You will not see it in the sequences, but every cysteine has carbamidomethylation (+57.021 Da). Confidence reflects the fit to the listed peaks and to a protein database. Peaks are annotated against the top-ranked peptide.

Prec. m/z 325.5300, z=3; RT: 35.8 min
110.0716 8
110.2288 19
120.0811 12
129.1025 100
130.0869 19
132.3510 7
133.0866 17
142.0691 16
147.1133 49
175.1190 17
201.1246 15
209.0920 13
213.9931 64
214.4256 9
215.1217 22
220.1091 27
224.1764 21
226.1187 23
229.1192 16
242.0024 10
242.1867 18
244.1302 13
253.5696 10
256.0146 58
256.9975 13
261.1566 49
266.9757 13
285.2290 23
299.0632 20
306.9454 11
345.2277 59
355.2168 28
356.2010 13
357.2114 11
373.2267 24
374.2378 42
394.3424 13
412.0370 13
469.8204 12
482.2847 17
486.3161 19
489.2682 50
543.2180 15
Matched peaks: y1 147.1133 | y2 261.1566 | y3 374.2378 | y4 489.2682 | b2 242.1867 | b3 373.2267 | b4 486.3161 | y1-H2O 129.1025 | y1-NH3 130.0869 | y2-NH3 244.1302 | y3-NH3 357.2114 | b2-H2O 224.1764 | b3-H2O 355.2168 | b3-NH3 356.2010 | internal LD-CO 201.1246 | internal LD 229.1192
Proposed peptide: KLMLDLNK [99%]
Elemental formula: C43H79N11O12S | Error: +5.3 ppm | Bonds covered: 6 of 7 | Protein: Trifunctional enzyme subunit beta, mitochondrial (HADHB, P55084) | Residues: 181-188 | Organism: Homo sapiens | Precursor neutral mass: 973.568 Da

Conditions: This sample is of Homo sapiens origin. Proteins were proteolysed with trypsin. Fragmentation | HCD.